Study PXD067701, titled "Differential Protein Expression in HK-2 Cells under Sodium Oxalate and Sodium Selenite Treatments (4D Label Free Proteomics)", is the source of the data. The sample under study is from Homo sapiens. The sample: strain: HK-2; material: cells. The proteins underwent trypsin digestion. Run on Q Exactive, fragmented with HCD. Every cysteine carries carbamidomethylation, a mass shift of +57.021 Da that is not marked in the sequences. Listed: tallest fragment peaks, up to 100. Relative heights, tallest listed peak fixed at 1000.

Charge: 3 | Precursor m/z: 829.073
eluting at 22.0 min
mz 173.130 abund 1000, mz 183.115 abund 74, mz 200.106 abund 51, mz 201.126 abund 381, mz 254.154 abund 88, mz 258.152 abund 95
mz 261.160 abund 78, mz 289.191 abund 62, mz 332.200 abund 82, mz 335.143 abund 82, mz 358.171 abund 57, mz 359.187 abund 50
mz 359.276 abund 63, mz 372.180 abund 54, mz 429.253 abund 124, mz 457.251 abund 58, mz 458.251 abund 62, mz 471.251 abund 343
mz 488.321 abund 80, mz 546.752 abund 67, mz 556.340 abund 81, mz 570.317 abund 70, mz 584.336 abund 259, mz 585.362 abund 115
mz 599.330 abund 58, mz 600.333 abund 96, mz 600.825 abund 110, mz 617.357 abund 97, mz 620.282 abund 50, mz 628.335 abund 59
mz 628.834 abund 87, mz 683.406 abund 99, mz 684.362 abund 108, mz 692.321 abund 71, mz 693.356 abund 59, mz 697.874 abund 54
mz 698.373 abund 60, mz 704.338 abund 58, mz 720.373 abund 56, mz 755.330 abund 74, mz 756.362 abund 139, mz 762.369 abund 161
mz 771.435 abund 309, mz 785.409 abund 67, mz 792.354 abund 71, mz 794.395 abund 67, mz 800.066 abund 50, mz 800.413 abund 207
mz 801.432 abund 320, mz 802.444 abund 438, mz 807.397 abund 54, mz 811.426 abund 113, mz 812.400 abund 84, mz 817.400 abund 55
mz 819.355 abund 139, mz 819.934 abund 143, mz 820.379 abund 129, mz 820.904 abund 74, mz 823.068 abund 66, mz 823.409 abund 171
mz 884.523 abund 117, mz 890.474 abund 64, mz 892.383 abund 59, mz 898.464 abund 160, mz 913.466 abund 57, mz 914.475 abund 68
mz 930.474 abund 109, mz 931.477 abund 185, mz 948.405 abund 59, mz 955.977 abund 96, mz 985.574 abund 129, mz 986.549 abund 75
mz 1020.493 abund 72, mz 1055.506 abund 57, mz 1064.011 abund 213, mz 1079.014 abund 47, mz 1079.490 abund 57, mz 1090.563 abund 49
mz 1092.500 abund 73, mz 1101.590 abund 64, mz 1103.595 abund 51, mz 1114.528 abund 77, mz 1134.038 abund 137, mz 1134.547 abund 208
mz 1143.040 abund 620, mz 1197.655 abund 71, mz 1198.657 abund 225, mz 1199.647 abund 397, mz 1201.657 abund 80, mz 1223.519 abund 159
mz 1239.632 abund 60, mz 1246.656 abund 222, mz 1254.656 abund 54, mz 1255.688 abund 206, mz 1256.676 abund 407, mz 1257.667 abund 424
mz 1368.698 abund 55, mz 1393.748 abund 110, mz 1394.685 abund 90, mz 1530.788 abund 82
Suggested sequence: SLGTSEDHQHFTCTIWRPQGK (99%)
From protein: Myeloid-derived growth factor (MYDGF, Q969H8)
Position in protein: 80-100
Taxon: Homo sapiens
Stretches of unproven order: H8-Q9, T12-C13, W16-R17, Q19-K21
Marked peaks: 173.130 (a2) | 1143.040 (y19(2+)) | 201.126 (b2) | 771.435 (y6) | 1246.656 (y10) | 1064.011 (y17(2+)) | 1134.547 (y19-18(2+) iso1) | 823.409 (precursor-18(3+) iso1) | 762.369 (y19(3+)) | 898.464 (y14(2+)) | 1134.038 (y19-18(2+)) | 985.574 (y8) | 429.253 (y4) | 884.523 (y7) | 955.977 (y15(2+)) | 258.152 (b3) | 332.200 (y3) | 1530.788 (y12) | 1114.528 (y18(2+)) | 183.115 (b2-18) | 1020.493 (y16(2+)) | 546.752 (b10(2+)) | 823.068 (precursor-18(3+)) | 1055.506 (y17-17(2+)) | 800.066 (y20(3+)) | 620.282 (b11(2+))